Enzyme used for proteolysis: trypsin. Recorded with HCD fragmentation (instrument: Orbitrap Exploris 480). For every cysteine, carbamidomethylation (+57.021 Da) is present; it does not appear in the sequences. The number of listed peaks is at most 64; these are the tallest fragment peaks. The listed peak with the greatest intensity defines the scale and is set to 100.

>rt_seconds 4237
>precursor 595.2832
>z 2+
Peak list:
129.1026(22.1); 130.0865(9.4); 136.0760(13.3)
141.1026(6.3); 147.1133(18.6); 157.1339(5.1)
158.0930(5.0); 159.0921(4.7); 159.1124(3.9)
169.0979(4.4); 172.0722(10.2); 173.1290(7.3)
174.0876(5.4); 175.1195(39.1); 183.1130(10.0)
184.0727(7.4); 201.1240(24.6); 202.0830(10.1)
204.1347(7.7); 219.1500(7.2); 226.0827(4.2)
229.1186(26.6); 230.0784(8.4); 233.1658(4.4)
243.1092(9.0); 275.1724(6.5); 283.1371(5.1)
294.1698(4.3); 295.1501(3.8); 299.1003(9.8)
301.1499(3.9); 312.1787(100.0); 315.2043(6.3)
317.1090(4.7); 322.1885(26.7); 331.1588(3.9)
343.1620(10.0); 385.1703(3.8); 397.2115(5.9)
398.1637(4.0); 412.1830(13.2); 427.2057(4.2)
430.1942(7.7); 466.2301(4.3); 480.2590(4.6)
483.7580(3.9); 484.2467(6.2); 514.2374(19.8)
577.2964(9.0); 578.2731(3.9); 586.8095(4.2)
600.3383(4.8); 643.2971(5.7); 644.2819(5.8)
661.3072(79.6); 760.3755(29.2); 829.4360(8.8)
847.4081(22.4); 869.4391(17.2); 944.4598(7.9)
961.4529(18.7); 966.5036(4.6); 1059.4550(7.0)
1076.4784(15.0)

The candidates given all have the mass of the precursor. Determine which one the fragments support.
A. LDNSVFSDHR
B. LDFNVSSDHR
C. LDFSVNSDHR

A

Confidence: secure
Fragment assignments: 158.0930: y1-NH3 | 174.0876: internal-NS-CO | 175.1195: y1 | 184.0727: internal-NS-H2O | 201.1240: a2 | 202.0830: internal-NS | 229.1186: b2 | 230.0784: internal-DN | 294.1698: y2-H2O | 295.1501: y2-NH3 | 299.1003: internal-DNS-H2O | 301.1499: internal-NSV | 312.1787: y2 | 317.1090: internal-DNS | 331.1588: y5 2+ | 343.1620: b3 | 412.1830: b4-H2O | 427.2057: y3 | 430.1942: b4 | 514.2374: y4 | 643.2971: y5-H2O | 644.2819: y5-NH3 | 661.3072: y5 | 760.3755: y6 | 847.4081: y7 | 961.4529: y8 | 1059.4550: y9-NH3 | 1076.4784: y9